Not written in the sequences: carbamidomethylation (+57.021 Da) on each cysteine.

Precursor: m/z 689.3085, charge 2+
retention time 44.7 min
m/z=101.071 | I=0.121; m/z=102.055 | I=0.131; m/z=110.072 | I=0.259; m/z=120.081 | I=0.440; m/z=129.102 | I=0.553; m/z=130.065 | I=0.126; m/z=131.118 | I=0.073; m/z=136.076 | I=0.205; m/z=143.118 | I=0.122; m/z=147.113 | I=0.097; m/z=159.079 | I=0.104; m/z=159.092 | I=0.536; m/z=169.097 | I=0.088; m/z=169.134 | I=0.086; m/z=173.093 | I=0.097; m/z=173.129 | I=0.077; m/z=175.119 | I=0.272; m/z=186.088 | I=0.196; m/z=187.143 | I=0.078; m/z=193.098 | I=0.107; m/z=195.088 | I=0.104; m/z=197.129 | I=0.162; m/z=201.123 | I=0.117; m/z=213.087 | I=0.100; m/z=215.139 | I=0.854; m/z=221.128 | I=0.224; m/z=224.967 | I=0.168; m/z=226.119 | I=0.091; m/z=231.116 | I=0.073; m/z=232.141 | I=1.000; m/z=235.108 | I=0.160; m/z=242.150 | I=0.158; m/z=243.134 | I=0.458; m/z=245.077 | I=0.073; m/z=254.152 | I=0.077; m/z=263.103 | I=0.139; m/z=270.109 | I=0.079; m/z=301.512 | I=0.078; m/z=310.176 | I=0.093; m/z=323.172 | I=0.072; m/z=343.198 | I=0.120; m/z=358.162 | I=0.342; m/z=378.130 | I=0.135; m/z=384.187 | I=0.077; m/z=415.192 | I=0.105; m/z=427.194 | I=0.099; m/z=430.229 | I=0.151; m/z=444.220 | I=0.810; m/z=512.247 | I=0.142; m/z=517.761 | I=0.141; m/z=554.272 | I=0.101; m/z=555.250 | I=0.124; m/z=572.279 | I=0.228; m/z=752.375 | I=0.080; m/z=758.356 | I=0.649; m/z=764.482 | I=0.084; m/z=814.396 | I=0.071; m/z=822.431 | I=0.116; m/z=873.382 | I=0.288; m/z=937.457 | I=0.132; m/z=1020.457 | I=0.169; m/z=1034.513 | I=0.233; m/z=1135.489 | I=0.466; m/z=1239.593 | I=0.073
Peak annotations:
mz,ion
175.12,y1 +R
232.14,y2 +G
444.22,y4 +PD
572.28,y5 +Q
758.36,y6 +W
873.38,y7 +D
1020.46,y8 +F
1135.49,y9 +D
243.13,b2 +LE
358.16,b3 +D
427.19,y4-NH3
554.27,y5-H2O
555.25,y5-NH3
215.14,a2
213.09,internal-PD
226.12,internal-QP
235.11,internal-DF-CO
245.08,internal-ED
263.10,internal-DF
270.11,internal-PDG
378.13,internal-DFD
101.07,immonium Q
102.06,immonium E
120.08,immonium F
159.09,immonium W
Possible sequences:
- LEDFDWQPDGR, confident
Modifications: none; Formula: C61H84N16O21; Monoisotopic mass: 1376.5997 Da; Precursor error: +2.0 ppm; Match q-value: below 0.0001; Stretches of unproven order: L1-E2, P8-D9

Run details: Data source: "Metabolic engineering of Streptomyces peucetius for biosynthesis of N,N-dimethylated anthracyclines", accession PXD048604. The biological material was derived from Streptomyces peucetius subsp. caesius. Protease: trypsin. Peptides were fragmented with HCD and the spectra were recorded on Q Exactive HF.